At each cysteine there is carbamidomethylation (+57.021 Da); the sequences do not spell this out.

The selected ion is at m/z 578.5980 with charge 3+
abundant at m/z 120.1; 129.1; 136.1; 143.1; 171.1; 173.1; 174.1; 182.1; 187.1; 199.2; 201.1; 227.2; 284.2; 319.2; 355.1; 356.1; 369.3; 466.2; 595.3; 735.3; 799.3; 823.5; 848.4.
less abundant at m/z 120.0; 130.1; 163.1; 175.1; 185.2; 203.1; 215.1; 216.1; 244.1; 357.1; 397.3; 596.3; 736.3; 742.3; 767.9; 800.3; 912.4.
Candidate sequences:
1. [Acetyl]-RS[Phospho]DVEILGYCMLR (60%)
Neutral mass: 1732.772 Da
What each peak is:
- Imm-Y, 136.1
- a1+, 171.1
- b1+, 199.2
- b5++, 355.1
- y5+, 742.3
- y6+, 799.3
- y6+ isotope, 800.3
- y7+, 912.4

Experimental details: Taxonomy: Homo sapiens. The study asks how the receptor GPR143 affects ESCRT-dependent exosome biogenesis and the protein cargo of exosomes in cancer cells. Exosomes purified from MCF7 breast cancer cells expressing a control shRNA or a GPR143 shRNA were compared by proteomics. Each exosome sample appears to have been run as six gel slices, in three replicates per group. Conditions of this sample: strain: MCF7; material: exosomes. Spectra were acquired on Q Exactive. Expect fragment mass errors of up to 0.5 m/z.